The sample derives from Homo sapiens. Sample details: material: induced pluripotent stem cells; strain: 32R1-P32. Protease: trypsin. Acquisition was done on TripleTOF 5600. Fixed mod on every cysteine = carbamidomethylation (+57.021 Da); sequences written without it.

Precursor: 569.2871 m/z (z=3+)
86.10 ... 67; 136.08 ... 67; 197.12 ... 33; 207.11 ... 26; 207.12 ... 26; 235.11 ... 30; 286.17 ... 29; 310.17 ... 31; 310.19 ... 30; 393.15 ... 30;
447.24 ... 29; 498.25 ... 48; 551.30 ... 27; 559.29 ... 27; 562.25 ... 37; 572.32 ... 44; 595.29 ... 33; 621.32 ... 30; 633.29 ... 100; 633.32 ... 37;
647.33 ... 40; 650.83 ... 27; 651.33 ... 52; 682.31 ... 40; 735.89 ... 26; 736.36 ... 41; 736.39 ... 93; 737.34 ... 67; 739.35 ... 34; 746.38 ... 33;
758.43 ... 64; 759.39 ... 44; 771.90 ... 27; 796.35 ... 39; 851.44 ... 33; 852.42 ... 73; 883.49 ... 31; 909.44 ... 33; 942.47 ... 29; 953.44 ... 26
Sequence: RDISSSLNSLADSNAR (confidence 90%)
Error: +0.2 ppm
Intensity explained: 24%
Bonds covered: 6 of 15
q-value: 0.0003
Protein: Metastasis-associated protein MTA2 (MTA2, O94776)
Residues: 49-64
Measured neutral mass: 1704.839 Da
Fragment matches: 633.29 -> y6, 86.10 -> immonium L/I, 759.39 -> b7, 562.25 -> y5, 746.38 -> y7, 621.32 -> b12-H2O++, 447.24 -> y4, 942.47 -> b9-H2O, 559.29 -> b5